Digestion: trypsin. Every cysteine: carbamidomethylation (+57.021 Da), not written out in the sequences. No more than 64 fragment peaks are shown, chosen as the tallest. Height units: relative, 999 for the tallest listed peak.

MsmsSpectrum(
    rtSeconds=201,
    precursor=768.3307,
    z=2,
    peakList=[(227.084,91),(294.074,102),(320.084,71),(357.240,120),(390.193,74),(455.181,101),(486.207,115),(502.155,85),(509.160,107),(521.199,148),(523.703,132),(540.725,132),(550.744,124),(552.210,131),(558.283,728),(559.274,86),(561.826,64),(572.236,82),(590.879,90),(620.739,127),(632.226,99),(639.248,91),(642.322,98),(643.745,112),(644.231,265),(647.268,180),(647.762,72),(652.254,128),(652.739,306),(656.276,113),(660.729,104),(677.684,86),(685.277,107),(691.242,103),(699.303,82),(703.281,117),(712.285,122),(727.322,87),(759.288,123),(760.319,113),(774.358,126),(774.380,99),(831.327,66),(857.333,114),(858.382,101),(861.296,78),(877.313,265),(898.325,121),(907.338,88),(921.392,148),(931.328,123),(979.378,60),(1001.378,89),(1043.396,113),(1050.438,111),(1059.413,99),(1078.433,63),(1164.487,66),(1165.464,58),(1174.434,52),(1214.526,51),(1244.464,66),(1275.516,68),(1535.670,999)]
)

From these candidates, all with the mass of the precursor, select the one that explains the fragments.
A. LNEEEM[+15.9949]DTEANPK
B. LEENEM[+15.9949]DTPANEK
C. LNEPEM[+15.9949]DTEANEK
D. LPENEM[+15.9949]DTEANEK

Answer: B
Matches (b and y ions) = 5 for A, 8 for B, 1 for C and 1 for D.

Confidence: secure, 99%
Peak annotations:
* 390.193 = y3
* 486.207 = b4
* 558.283 = y5
* 642.322 = y6-NH3
* 647.268 = y11^2
* 703.281 = y12-NH3^2
* 774.358 = y7
* 877.313 = b7
* 921.392 = y8
* 1050.438 = y9
* 1164.487 = y10
* 1275.516 = y11-H2O